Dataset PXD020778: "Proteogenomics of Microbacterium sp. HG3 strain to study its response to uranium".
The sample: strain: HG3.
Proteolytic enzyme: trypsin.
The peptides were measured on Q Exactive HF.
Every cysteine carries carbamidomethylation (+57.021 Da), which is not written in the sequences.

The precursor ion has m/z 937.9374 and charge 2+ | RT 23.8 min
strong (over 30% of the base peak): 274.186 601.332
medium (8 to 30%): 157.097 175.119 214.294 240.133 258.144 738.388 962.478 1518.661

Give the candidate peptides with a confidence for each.
GVTVYDDYSHHPTEVR, probability 99%

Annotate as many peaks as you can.
157.097: b(2) | 175.119: y(1) | 240.133: b(3)-H2O | 258.144: b(3) | 274.186: y(2) | 601.332: y(5) | 738.388: y(6) | 962.478: y(8) | 1518.661: y(12)

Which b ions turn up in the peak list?
b2 and b3.

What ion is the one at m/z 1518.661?
The ion observed at m/z 1518.661 is y(12). It represents the last 12 residues (YDDYSHHPTEVR), charge 1+.

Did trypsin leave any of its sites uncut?
It has none.

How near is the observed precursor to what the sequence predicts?
The theoretical value, m/z 937.9370, yields a relative error of +0.4 ppm.